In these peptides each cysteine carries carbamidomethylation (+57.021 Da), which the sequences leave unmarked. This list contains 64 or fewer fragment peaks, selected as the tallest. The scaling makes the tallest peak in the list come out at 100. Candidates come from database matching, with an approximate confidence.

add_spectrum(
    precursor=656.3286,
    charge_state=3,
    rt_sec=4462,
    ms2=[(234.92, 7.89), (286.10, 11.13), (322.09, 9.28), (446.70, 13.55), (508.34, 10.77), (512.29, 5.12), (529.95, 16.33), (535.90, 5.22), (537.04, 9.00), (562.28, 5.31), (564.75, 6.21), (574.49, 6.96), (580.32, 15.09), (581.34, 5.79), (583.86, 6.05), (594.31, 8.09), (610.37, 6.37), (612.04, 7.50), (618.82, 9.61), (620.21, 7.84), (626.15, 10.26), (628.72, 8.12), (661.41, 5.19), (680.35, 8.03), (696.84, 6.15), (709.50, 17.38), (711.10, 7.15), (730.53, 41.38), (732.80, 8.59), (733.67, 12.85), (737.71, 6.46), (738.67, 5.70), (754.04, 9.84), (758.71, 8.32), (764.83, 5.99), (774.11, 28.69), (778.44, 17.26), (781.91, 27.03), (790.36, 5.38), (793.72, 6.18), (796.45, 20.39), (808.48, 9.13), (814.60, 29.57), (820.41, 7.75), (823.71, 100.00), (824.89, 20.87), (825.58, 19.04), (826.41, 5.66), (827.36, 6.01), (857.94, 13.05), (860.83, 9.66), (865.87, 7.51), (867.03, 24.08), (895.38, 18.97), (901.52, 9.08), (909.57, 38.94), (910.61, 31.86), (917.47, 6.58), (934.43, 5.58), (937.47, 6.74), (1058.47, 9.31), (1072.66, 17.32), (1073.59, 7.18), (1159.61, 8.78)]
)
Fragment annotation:
322.09	y3 +SSE
508.34	y5 +SV
680.35	y7 +DG
808.48	y8 +K
895.38	y9 +S
1058.47	y10 +Y
529.95	y10++
618.82	y18+++
610.37	b6
709.50	b7 +V
796.45	b8 +S
909.57	b9 +I
1072.66	b10 +Y
537.04	b10++
1159.61	b11 +S
580.32	b11++
730.53	b14++ +KDG
774.11	b15++ +S
823.71	b16++ +V
867.03	b17++ +S
790.36	y8-H2O
814.60	b16-H2O++
901.52	b18-H2O++
778.44	y15++ or b8-H2O
1073.59	b10 M+1
Best candidate: (ac)-AAARPTVSIYSKDGSVSSE - 0.99
Modified residues: acetylation on the N-terminus
Molecular formula: C83H135N23O32
Intensity explained: 57%
Bonds covered: 12 of 18
Protein match: Large ribosomal subunit protein uL4A (rpl402, P35679)
Taxon: Schizosaccharomyces pombe
Neutral mass: 1965.964 Da

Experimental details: The sample comes from Schizosaccharomyces pombe OY26. The sample: strain: oy26; material: whole cell lysate; extract: in-gel digest with GluC. Digestion of the proteins employed Glu-C. Spectra were recorded on LTQ Orbitrap Elite using CID fragmentation. Fragment masses are of low resolution, good to about 0.5 m/z.